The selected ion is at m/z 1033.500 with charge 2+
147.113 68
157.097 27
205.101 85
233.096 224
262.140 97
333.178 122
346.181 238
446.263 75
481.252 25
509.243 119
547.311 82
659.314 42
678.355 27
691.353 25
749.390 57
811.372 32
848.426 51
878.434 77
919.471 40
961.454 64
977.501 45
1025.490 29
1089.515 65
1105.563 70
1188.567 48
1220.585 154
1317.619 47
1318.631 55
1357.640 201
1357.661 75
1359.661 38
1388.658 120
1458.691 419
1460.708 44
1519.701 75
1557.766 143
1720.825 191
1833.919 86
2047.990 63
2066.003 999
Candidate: TMIYVTHDQVEAMTLADK (confidence 0.99)
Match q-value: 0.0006
Observed mass: 2064.985 Da
Order not fixed by the main ion series: T1-M2
Interpreted peaks: 147.113 (y1); 205.101 (a2); 233.096 (b2); 262.140 (y2); 333.178 (y3); 346.181 (b3); 446.263 (y4); 481.252 (a4); 509.243 (b4); 547.311 (y5); 659.314 (b11(2+)); 678.355 (y6); 691.353 (b6-H2O); 749.390 (y7); 878.434 (y8); 961.454 (b8); 977.501 (y9); 1089.515 (b9); 1105.563 (y10); 1188.567 (b10); 1220.585 (y11); 1317.619 (b11); 1318.631 (b11 isotope); 1357.640 (y12); 1388.658 (b12); 1458.691 (y13); 1519.701 (b13); 1557.766 (y14); 1720.825 (y15); 1833.919 (y16); 2066.003 (parent)

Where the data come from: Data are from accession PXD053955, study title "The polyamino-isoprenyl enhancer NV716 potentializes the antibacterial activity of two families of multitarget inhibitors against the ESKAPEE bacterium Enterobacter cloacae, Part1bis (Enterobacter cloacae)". Source species: Enterobacter cloacae. Cells treated overnight with probe plus NV716 were bead-lysed, clicked to desthiobiotin-PEG3-azide and enriched on streptavidin. Proteins ran briefly into a NuPAGE gel and were trypsin digested. LC-MS/MS ran on a Q Exactive Plus with HCD, label-free quantification. Recorded for this sample: strain: ATCC 23355; material: cell lysate; extract: streptavidin enrichment of click-labelled proteins. Protease: trypsin. The spectra were recorded on Q Exactive Plus. Peaks come from MaxQuant's processed lists, in which most multiply charged fragments are given as 1+.